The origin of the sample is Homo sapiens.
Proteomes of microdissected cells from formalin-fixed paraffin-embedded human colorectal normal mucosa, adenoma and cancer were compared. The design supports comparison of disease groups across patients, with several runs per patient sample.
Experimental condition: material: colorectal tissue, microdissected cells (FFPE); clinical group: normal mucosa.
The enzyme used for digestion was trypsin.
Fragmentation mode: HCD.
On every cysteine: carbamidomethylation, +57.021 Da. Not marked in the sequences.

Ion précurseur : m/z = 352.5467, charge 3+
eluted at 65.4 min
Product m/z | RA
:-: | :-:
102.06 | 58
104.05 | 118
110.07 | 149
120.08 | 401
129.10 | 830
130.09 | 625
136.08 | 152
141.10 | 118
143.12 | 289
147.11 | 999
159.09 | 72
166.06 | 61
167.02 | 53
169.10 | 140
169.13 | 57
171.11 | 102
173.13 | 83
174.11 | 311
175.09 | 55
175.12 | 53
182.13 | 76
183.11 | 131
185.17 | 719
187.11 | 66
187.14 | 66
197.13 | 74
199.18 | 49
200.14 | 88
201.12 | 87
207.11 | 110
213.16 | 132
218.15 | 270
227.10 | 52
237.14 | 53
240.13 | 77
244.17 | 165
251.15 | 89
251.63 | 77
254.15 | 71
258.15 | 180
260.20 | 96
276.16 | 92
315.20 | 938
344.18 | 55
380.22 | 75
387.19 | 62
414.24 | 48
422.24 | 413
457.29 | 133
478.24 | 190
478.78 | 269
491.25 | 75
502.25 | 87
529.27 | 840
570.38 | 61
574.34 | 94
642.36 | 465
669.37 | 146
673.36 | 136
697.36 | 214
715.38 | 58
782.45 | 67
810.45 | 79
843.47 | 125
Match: VLGLSRDPAK
Certainty: 99%
PTMs: none; Chemical formula: C46H82N14O14; Bond coverage: 6 of 9; Organism: Homo sapiens; Neutral mass: 1054.618 Da
Annotated peaks:
y_1-H2O	129.10
y_1-NH3	130.09
y_1	147.11
a_2	185.17
y_2-H2O	200.14
y_2-NH3	201.12
b_2	213.16
y_2	218.15
GLS-H2O internal	240.13
GLS internal	258.15
y_3	315.20
GLSR internal	414.24
y_8++	422.24
y_9++	478.78
y_6	673.36
y_8	843.47